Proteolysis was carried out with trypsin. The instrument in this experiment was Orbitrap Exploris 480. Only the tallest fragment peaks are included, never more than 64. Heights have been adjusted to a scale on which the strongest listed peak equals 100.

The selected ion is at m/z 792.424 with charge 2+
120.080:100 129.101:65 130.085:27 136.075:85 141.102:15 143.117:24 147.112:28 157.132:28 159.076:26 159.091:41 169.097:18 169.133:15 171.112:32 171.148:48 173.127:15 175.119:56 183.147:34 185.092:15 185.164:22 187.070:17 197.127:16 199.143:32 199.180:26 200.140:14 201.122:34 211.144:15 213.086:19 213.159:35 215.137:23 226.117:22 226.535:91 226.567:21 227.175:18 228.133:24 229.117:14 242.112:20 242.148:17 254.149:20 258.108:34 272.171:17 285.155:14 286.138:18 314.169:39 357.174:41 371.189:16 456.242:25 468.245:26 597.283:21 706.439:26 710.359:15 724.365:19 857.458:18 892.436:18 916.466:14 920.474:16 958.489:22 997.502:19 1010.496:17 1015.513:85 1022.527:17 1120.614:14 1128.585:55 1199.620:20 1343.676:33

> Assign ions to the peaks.
120.080 imm F; 129.101 y1-H2O; 130.085 y1-NH3; 136.075 imm Y; 147.112 y1; 171.148 a2; 199.143 b2; 242.148 AIG internal; 258.108 DAA internal; 286.138 VDA internal; 314.169 b3; 357.174 VDAA internal; 371.189 DAAI internal; 456.242 b5; 468.245 y4; 597.283 y5; 958.489 y8; 1128.585 y10; 1199.620 y11

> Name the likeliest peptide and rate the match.
- VVDAAIGTFIEYGTK | 99%

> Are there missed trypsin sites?
Missed cleavages: none.

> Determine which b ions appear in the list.
b2, b3 and b5.

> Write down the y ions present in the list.
y1, y4, y5, y8, y10 and y11.